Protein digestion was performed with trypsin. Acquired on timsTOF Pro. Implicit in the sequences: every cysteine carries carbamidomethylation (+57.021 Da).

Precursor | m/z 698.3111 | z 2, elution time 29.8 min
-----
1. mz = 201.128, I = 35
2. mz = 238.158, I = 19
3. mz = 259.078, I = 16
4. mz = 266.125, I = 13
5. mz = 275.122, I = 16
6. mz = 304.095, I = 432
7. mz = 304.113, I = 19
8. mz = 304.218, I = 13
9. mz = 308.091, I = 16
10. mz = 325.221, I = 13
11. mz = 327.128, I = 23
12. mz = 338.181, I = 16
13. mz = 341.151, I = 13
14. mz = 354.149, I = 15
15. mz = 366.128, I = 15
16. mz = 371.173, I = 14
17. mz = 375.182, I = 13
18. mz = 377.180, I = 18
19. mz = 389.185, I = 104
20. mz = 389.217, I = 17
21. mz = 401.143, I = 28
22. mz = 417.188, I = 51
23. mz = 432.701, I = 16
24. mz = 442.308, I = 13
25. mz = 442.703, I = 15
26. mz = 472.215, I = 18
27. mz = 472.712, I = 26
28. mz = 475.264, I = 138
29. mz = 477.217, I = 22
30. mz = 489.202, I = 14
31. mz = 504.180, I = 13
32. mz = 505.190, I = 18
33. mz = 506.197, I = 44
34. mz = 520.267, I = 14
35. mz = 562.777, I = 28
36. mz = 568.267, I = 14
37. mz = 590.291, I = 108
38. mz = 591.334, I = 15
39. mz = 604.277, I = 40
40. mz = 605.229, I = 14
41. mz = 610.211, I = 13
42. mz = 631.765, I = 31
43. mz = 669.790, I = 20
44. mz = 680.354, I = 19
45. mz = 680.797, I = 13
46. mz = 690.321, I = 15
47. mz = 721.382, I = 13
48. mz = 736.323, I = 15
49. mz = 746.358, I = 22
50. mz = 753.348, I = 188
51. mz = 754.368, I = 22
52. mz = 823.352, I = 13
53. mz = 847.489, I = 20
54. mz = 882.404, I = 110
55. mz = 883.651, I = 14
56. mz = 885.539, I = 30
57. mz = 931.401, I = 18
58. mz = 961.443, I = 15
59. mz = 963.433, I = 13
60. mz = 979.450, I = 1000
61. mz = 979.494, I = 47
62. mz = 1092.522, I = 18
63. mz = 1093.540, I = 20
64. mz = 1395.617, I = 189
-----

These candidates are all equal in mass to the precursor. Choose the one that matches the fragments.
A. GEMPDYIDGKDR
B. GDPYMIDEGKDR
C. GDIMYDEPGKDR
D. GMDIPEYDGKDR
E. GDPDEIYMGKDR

Pick D, GMDIPEYDGKDR. Series b and y, matched ions: 2 for A, 1 for B, 3 for C, 10 for D and 1 for E.

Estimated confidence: 99%
What each peak is: 979.450 [y8], 304.095 [b3], 1395.617 [parent], 753.348 [y6], 475.264 [y4], 882.404 [y7], 590.291 [y5], 389.185 [a4], 417.188 [b4], 604.277 [y10++], 377.180 [y6++], 505.190 [int PEYD], 1092.522 [y9], 432.701 [y7-H2O++], 961.443 [y8-H2O], 736.323 [y6-NH3]